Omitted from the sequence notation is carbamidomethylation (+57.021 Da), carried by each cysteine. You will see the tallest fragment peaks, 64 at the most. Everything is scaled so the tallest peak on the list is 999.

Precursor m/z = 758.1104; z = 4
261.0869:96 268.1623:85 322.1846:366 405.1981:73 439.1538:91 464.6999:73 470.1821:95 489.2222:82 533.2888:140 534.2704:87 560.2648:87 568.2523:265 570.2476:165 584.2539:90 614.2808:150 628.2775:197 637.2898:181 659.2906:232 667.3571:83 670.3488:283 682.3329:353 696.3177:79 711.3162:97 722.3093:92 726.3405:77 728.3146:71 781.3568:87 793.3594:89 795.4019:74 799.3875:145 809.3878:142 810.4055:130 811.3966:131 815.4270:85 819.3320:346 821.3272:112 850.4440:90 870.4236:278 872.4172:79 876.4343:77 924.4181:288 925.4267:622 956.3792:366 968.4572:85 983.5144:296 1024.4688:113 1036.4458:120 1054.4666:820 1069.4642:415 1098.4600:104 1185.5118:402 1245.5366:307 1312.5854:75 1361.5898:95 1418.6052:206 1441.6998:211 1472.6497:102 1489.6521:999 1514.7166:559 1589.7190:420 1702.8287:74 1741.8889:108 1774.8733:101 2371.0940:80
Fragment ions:
  470.1821 b9-NH3²⁺
  533.2888 y5
  534.2704 internal LWYA
  570.2476 b6-H2O
  628.2775 b11²⁺
  659.2906 b7
  670.3488 y6
  799.3875 y7
  819.3320 b8
  870.4236 y8
  956.3792 b9
  983.5144 y9
  1069.4642 b10
  1418.6052 b12
  1441.6998 y13
  1489.6521 b13
  1774.8733 y16
  2371.0940 y20
Best hit: KGDESAACHLWYAVLCGQLAEHEGISK
Probability correct: 0.99
Lower-ranked matches: none
PTMs: only the fixed ones
Monoisotopic mass: 3028.4171 Da
Intensity explained: 37%
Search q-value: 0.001
Protein's organism: Mus musculus
Residues whose order the peaks leave open: K1-A7, L15-Q18, E23-K27

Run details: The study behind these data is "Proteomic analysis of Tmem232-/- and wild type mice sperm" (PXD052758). Source species: Mus musculus. Sample details: material: sperm from caudal epididymis; time: 8 weeks old; multiplexed genotypes: Tmem232 knockout and wild type. The digestion used trypsin. The spectra were recorded on timsTOF Pro. Multiply charged fragments may be listed at their singly charged m/z, since the data were charge-deconvoluted.